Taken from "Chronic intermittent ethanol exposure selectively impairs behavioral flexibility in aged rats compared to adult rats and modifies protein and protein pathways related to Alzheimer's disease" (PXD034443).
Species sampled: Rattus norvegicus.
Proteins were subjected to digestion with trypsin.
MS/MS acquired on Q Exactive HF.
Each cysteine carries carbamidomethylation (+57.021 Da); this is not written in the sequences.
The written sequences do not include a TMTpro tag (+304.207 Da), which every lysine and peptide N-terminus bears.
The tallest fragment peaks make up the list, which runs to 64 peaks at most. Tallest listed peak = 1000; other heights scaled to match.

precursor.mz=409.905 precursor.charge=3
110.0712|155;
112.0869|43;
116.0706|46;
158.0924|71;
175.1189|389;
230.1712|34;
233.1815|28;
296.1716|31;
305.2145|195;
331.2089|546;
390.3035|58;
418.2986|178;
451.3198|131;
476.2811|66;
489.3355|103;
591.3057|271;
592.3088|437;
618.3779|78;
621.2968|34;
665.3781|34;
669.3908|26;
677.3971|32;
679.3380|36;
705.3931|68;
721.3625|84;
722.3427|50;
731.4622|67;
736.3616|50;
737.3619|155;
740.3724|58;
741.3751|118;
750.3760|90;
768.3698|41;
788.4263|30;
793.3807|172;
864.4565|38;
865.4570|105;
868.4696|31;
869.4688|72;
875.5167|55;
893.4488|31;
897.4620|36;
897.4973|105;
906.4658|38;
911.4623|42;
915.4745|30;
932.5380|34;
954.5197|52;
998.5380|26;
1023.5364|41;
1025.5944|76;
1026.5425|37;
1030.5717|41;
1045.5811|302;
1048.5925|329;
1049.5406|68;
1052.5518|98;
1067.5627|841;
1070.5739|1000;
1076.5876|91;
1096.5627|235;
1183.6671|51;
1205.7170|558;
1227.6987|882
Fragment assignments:
m/z 175.1189: y1
m/z 331.2089: y3
m/z 418.2986: b1
m/z 489.3355: b2
m/z 897.4973: b6
m/z 954.5197: b7
m/z 158.0924: y1-17
m/z 621.2968: y6-17
m/z 721.3625: y7-18
m/z 722.3427: y7-17
m/z 793.3807: y8-17
m/z 390.3035: a1
m/z 1227.6987: precursor
m/z 112.0869: immonium R-17
m/z 305.2145: cleaved tag
Peptide call: LATGLDGVR with a sodium ion in place of a proton (+21.982 Da) (unlocalised) (confidence 0.90)
Protein: Opioid-binding protein/cell adhesion molecule (Opcml, P32736) | Position in protein: 263-271 | Protein's organism: Rattus norvegicus